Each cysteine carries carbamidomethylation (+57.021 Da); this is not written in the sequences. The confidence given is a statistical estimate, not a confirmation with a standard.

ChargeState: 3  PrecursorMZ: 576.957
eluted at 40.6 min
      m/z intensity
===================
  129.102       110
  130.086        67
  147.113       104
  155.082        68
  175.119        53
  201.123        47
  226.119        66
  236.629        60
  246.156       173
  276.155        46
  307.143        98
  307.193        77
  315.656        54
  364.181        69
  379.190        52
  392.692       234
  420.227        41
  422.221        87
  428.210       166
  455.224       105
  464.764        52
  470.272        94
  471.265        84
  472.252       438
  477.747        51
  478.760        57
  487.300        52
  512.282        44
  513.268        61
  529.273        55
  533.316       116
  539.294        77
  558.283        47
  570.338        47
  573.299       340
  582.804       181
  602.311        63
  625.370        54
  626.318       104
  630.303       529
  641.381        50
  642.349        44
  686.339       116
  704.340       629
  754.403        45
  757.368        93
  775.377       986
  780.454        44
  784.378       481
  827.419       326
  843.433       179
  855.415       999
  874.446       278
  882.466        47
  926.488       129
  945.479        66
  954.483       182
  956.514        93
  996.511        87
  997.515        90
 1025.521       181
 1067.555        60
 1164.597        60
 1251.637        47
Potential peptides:
1) RLEACPGAVAMTPEAR, 99%
Formula: C71H121N23O23S2
Calculated monoisotopic mass: 1727.8447 Da
Matched intensity: 74%
Backbone bonds with an ion: 11 of 15
Organism: Homo sapiens
Neutral mass: 1727.849 Da
Order not fixed by the main ion series: R1-A4, P13-E14
Fragment matches:
y1	175.119
y2	246.156
y4	472.252
y4++	236.629
y5	573.299
y6	704.340
y7	775.377
y8	874.446
y9	945.479
b4	470.272
b5	630.303
b5++	315.656
b6++	364.181
b7	784.378
b7++	392.692
b8	855.415
b8++	428.210
b9	954.483
b9++	477.747
b10	1025.521
b10++	513.268
y4-NH3	455.224
y7-H2O	757.368
y7-H2O++	379.190
b5-NH3++	307.143
a5	602.311
a8	827.419
a9	926.488
internal PG	155.082
internal PGA	226.119
Looks chimeric with: RKGEVASDLVSPANQELHVEK, charge 4, m/z 577.31; its peaks: y1 147.113, y2 276.155, b4 471.265, y4 512.282, b5 570.338, y5 625.370, b8 843.433, y7 882.466, b9 956.514, y8 996.511, y9 1067.555, y10 1164.597, y11 1251.637

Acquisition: The sample analysed here came from Homo sapiens. Recorded for this sample: strain: U2OS; treatment: hydroxyurea; time: 24 h; extract: His10-SUMO-2 conjugate purification (denaturing). The protease used was trypsin. Fragmentation was done with HCD.